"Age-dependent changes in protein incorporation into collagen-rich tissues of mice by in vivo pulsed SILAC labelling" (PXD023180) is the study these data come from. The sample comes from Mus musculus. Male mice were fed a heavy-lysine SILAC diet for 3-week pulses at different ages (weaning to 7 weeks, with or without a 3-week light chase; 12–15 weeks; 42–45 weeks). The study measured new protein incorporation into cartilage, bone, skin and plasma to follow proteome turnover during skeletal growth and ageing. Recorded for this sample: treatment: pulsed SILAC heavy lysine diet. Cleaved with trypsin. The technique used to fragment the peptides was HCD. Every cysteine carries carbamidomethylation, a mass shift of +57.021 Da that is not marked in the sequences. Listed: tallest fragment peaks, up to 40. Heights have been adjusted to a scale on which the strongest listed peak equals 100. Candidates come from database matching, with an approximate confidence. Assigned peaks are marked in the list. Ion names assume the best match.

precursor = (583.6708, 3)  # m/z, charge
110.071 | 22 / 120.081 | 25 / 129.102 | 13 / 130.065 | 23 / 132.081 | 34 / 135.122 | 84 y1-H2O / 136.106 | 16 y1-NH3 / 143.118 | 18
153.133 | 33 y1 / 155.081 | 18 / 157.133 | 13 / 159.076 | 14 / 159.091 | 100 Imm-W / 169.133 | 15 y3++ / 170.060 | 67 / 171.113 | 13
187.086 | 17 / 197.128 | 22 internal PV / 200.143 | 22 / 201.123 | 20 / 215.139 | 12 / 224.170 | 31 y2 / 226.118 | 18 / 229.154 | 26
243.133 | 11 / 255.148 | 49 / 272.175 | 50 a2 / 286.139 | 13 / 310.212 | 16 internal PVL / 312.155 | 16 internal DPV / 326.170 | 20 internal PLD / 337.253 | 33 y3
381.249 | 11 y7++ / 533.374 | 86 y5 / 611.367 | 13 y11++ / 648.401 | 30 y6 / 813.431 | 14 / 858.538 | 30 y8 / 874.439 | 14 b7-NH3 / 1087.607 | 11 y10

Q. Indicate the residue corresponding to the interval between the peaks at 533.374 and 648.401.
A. It works out to 115.027, which fits aspartate (D) (residue mass 115.027).

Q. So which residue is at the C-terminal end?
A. Lysine [K].

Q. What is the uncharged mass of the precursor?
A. In daltons, 1747.991, from (m/z − 1.00728) × 3.

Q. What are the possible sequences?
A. WLDLK[+6.0201]DNPLDPVLAK[+6.0201] - confident, 99%

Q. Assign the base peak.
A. m/z 159.091, ion Imm-W, the immonium ion of tryptophan.

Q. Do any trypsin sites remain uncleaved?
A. None were missed.